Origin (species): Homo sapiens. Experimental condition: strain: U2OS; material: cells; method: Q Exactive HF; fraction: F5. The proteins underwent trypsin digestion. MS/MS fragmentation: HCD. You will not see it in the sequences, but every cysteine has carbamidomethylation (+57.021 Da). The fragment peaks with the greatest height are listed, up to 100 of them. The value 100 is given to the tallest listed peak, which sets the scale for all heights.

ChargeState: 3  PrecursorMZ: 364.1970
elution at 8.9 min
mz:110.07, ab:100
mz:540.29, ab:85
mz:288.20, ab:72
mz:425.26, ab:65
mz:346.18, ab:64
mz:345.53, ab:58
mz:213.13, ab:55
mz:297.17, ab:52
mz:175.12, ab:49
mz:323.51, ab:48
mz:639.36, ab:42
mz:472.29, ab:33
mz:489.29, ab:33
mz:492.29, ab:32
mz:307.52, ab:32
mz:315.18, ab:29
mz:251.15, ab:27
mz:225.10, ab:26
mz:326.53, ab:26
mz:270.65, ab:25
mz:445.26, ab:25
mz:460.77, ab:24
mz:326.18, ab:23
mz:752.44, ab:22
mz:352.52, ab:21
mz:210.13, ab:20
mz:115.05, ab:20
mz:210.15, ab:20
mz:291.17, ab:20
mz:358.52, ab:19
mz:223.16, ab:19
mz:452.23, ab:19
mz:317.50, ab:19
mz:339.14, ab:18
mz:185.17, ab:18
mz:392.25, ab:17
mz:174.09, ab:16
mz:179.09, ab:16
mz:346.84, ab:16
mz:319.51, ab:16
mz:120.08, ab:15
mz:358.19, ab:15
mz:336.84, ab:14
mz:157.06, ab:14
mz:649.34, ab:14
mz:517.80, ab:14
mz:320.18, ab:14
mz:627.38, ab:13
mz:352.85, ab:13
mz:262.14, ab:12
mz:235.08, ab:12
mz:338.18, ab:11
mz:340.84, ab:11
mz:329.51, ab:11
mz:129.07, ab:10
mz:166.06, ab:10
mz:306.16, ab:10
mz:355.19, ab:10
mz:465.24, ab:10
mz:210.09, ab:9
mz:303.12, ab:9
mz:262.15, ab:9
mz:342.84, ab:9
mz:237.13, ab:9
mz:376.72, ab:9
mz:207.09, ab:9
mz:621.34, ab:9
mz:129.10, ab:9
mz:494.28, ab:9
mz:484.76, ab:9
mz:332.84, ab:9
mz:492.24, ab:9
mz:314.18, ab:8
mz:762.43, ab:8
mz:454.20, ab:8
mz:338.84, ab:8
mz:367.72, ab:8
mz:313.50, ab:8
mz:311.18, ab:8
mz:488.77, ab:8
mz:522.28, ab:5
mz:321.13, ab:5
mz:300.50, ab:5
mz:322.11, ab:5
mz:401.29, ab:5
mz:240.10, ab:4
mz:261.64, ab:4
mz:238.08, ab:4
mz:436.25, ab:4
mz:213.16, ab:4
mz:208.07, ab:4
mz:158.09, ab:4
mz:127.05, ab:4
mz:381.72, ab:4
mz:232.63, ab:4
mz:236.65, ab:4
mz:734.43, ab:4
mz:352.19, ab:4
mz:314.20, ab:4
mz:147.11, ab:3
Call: NSHLVN[Deamidated]HLR, very strong, 99%
Mass error: +1.1 ppm
Bonds covered: 8 of 8
Source protein: Zinc finger protein 697 (ZNF697, Q5TEC3)
Location: 449-457
Protein's organism: Homo sapiens
Observed mass: 1089.569 Da
Order not fixed by the main ion series: none
Assignments: immonium H (110.07), y1-NH3 (158.09), a2 (174.09), y1 (175.12), y3(2+) (213.13), y4-NH3(2+) (262.14), y4(2+) (270.65), y2 (288.20), y7(3+) (297.17), y5(2+) (320.18), b3-H2O (321.13), b3-NH3 (322.11), y8(3+) (326.18), int. SHL (338.18), b3 (339.14), precursor-H2O(3+) (358.19), precursor-NH3(3+) (358.52), y6(2+) (376.72), y3 (425.26), y7(2+) (445.26), b4 (452.23), int. HLVN[Deamidated] (465.24), y8(2+) (488.77), y4-H2O (522.28), y4 (540.29), y5 (639.36), y6 (752.44)